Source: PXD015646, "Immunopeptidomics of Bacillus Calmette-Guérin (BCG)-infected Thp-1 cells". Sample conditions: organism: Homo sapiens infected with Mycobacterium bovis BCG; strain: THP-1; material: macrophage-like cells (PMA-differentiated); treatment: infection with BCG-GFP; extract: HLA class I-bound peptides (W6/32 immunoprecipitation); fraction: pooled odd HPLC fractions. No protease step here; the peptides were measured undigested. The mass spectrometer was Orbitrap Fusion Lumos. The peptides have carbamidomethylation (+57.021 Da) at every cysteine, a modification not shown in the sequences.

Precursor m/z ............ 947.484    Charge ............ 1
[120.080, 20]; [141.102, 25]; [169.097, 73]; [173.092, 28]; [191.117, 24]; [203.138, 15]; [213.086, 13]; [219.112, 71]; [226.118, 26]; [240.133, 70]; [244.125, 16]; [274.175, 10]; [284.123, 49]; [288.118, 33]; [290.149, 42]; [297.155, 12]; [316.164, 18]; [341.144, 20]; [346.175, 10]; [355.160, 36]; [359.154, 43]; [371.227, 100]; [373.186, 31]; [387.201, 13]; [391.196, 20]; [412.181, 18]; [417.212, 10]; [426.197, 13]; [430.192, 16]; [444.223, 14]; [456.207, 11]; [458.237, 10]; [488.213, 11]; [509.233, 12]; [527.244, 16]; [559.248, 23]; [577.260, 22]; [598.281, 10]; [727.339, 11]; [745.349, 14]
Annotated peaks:
m/z 203.138: y2
m/z 274.175: y3
m/z 371.227: y4
m/z 219.112: b2
m/z 290.149: b3
m/z 391.196: b4
m/z 577.260: b6
m/z 745.349: b8
m/z 444.223: b5-H2O
m/z 559.248: b6-H2O
m/z 727.339: b8-H2O
m/z 191.117: a2
m/z 240.133: int. PAA
m/z 284.123: int. ADP
m/z 288.118: int. TAD
m/z 355.160: int. ADPA
m/z 359.154: int. ATAD
m/z 120.080: immonium F
Sequence: FAATADPAAL
Probability: 99%
Alternatives: none
Modified residues: none
Molecular formula: C43H66N10O14